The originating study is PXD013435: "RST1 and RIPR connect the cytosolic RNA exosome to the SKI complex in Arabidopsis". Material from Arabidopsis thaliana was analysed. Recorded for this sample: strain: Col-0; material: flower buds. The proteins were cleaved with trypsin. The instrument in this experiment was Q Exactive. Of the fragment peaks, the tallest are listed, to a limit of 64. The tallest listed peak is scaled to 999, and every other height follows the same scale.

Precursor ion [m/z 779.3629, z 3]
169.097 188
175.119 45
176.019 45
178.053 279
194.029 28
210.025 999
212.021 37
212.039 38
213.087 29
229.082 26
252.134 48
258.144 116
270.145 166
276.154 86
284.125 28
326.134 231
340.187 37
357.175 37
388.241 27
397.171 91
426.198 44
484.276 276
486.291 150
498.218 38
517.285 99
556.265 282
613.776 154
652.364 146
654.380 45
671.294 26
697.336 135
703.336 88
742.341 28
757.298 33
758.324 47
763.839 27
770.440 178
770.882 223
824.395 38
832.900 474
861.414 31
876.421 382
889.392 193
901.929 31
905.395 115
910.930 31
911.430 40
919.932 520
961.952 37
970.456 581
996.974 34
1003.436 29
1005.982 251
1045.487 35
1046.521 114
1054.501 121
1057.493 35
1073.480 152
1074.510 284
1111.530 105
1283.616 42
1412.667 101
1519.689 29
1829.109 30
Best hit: [Acetyl]-ADPATSSPLLDDHVGGEDERGR - 99%
Precursor mass error: -0.3 ppm | Explained intensity: 50% | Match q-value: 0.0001 | Residues the ladder does not order: A1-D2, P8-L10, H13-D18, R20-G21
Matched peaks: 169.097 int(PA); 175.119 y1; 213.087 int(DP); 229.082 b2; 252.134 int(PAT-H2O); 270.145 int(PAT); 284.125 int(DPA); 326.134 b3; 357.175 int(PATS); 388.241 y3; 397.171 b4; 498.218 b5; 517.285 y4; 556.265 y10^2+; 613.776 y11^2+; 671.294 y12^2+; 703.336 y20^3+; 824.395 y15-NH3^2+; 832.900 y15^2+; 876.421 y16^2+; 910.930 y17-H2O^2+; 911.430 y17-NH3^2+; 919.932 y17^2+; 961.952 y18-NH3^2+; 970.456 y18^2+; 996.974 y19-H2O^2+; 1005.982 y19^2+; 1045.487 y20-H2O^2+; 1054.501 y20^2+; 1111.530 y10